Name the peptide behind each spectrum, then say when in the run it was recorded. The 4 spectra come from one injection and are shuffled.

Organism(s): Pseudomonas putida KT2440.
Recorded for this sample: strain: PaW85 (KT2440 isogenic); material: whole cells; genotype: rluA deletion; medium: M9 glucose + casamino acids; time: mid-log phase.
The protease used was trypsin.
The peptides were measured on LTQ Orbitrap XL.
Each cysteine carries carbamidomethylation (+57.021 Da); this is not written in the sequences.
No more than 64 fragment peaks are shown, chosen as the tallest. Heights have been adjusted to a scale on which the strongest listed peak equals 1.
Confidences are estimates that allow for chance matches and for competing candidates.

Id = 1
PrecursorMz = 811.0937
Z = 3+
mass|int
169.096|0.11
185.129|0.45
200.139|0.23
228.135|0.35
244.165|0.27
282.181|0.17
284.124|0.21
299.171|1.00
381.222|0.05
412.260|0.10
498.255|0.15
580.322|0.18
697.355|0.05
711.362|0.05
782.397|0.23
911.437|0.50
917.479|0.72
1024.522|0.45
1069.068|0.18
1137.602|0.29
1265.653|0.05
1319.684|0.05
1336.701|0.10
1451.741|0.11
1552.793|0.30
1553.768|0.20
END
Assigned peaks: 244.165 -> y_2; 381.222 -> y_3; 580.322 -> y_5; 711.362 -> y_6; 782.397 -> y_7; 911.437 -> y_8; 1024.522 -> y_9; 1137.602 -> y_10; 1265.653 -> y_11; 1336.701 -> y_12; 1451.741 -> y_13; 1552.793 -> y_14; 917.479 -> y_17++; 185.129 -> b_2; 299.171 -> b_3; 412.260 -> b_4; 1319.684 -> y_12-NH3; 169.096 -> internal PA; 200.139 -> internal LN-CO; 228.135 -> internal LN; 282.181 -> internal PAL; 284.124 -> internal ADP; 498.255 -> internal PALTD
Rank 1: ALNLADPALTDAQLIEAMAQHPK, probability 99%
Elution time: 218.7 minutes

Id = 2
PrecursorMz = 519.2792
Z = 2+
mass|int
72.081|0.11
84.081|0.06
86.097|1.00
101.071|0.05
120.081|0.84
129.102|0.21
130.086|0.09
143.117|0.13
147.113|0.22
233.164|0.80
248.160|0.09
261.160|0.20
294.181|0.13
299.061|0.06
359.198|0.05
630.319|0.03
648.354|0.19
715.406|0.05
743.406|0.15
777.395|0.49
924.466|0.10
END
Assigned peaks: 147.113 -> y_1; 248.160 -> y_2; 648.354 -> y_6; 777.395 -> y_7; 924.466 -> y_8; 261.160 -> b_2; 129.102 -> y_1-H2O; 130.086 -> y_1-NH3; 233.164 -> a_2; 84.081 -> Imm-K-NH3; 86.097 -> Imm-L/I; 120.081 -> Imm-F
Rank 1: LFEASIETK, probability 99%
Elution time: 98.8 minutes

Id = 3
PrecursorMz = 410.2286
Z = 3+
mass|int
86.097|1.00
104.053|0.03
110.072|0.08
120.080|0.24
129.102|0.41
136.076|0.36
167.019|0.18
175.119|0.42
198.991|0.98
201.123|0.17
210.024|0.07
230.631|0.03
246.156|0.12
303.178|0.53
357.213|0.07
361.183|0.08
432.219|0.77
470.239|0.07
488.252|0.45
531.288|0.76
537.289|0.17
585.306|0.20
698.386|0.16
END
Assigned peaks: 175.119 -> y_1; 303.178 -> y_2; 432.219 -> y_3; 531.288 -> y_4; 357.213 -> b_3; 488.252 -> b_4; 585.306 -> b_5; 698.386 -> b_6; 470.239 -> b_4-H2O; 201.123 -> a_2; 86.097 -> Imm-L/I; 104.053 -> Imm-M
Rank 1: DLKMPLVEQR, probability 99%
Elution time: 118.2 minutes

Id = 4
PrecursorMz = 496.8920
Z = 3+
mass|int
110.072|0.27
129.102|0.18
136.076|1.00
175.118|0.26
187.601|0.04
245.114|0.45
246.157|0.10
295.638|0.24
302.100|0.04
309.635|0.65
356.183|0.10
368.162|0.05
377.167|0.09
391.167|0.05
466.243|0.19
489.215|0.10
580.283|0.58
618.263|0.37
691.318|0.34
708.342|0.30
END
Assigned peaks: 175.118 -> y_1; 466.243 -> y_3; 580.283 -> y_4; 708.342 -> y_5; 187.601 -> b_3++; 245.114 -> b_4++; 618.263 -> b_5; 309.635 -> b_5++; 391.167 -> b_6++; 691.318 -> y_5-NH3; 356.183 -> b_3-H2O; 110.072 -> Imm-H; 136.076 -> Imm-Y
Rank 1: HVHDEYQNYQR, probability 99%
Elution time: 37.8 minutes